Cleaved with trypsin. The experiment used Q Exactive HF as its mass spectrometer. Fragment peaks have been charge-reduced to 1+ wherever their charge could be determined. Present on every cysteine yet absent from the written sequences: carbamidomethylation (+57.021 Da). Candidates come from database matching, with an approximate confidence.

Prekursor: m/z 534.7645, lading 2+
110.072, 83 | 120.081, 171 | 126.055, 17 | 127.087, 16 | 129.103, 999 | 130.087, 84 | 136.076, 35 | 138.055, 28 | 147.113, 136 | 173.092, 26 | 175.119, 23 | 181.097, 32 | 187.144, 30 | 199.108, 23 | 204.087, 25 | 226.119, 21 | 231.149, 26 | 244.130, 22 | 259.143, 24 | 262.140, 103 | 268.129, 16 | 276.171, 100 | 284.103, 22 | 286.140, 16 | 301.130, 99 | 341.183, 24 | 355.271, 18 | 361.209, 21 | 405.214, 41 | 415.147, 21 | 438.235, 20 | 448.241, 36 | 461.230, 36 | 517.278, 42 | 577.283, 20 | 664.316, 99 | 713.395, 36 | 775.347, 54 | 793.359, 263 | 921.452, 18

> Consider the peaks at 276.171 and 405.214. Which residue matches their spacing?
For a gap of 129.043, the match is glutamate (E), with residue mass 129.043.

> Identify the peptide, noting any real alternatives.
FKESESVDK
ID confidence: high, 99%

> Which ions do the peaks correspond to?
120.08	imm(F)
129.10	y1-H2O
130.09	y1-NH3
147.11	y1
244.13	y2-H2O
259.14	b2-NH3
262.14	y2
276.17	b2
361.21	y3
405.21	b3
448.24	y4
461.23	y8 2+
577.28	y5
664.32	y6
775.35	y7-H2O
793.36	y7
921.45	y8

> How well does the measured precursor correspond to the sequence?
The calculated m/z comes out at 534.7640, for an error of +0.9 ppm.